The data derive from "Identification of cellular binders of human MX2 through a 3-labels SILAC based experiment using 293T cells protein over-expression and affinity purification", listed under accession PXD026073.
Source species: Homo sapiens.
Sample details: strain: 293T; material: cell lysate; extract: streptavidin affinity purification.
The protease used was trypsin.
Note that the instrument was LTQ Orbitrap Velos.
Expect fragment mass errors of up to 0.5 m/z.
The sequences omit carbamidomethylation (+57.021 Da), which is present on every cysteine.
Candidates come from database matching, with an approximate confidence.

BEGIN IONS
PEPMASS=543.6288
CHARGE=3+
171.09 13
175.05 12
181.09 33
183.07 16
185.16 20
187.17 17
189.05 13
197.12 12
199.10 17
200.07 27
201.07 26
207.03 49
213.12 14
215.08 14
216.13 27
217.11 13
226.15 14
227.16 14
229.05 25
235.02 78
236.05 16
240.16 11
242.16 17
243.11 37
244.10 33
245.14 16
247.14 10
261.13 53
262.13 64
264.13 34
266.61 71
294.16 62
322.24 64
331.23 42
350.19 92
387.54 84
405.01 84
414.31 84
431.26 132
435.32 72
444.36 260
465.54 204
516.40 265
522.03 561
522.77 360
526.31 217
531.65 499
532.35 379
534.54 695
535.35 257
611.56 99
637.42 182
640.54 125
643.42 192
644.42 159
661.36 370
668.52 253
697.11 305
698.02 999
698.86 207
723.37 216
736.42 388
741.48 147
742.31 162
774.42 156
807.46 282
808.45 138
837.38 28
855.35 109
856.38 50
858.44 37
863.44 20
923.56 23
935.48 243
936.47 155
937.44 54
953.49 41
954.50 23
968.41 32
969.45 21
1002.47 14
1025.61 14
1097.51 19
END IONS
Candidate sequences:
#1 M(+15.99)SPYK(+4.03)DILETHLR(+6.02), 0.99
Modified residues: oxidation on M1, a SILAC label on K5 and a heavy SILAC label on R13 | Elemental formula: C65[13C]6H111[2H]4N19O22S | Calculated monoisotopic mass: 1627.8637 Da | Share of listed intensity explained: 38% | Bonds covered: 9 of 12 | Source protein: DNA-dependent protein kinase catalytic subunit (PRKDC, P78527) | Protein positions: 1408-1420 | Species: Homo sapiens | Neutral mass: 1627.865 Da | Residues the ladder does not order: P3-D6
Labelled peaks: 181.09 y1, 207.03 a2, 216.13 y3++, 235.02 b2, 266.61 y4++, 294.16 y2, 331.23 y5++, 387.54 y6++, 414.31 y3-NH3, 431.26 y3, 435.32 y7-H2O++, 444.36 y7++, 532.35 y4, 640.54 y10-H2O++, 643.42 y5-H2O, 661.36 y5, 668.52 b11++, 698.02 y11++, 741.48 y12++, 742.31 b6, 774.42 y6, 837.38 b7-H2O, 855.35 b7, 856.38 b7 iso1, 968.41 b8, 969.45 b8 iso1, 1097.51 b9